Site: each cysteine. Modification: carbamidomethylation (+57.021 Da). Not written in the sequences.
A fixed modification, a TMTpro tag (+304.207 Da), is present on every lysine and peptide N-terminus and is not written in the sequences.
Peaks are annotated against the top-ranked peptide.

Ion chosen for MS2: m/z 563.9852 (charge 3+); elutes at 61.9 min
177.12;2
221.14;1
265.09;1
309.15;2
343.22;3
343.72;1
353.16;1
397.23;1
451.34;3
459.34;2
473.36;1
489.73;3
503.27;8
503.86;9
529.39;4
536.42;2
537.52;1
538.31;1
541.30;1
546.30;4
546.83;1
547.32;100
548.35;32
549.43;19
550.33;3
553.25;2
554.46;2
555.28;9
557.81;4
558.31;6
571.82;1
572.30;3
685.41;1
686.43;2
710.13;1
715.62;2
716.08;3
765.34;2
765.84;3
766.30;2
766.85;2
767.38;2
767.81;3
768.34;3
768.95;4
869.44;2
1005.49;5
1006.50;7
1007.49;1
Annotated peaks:
451.34,y1
343.22,y3++
1005.49,b6
503.27,b6++
Call: FDLMGHHPK (90%)
Formula: C65[13C]14H122N16[15N]4O18S; Calculated monoisotopic mass: 1688.9318 Da; Precursor mass error: +1.2 ppm; Backbone bonds with an ion: 2 of 8; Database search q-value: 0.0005; Observed mass: 1688.934 Da

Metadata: Organism(s): Streptomyces formicae. The sample: material: whole-cell biomass; medium: SFM agar; time: 5 days growth. The proteins were cleaved with trypsin. Fragmentation: CID; instrument: Orbitrap Eclipse. Expect fragment mass errors of up to 0.5 m/z.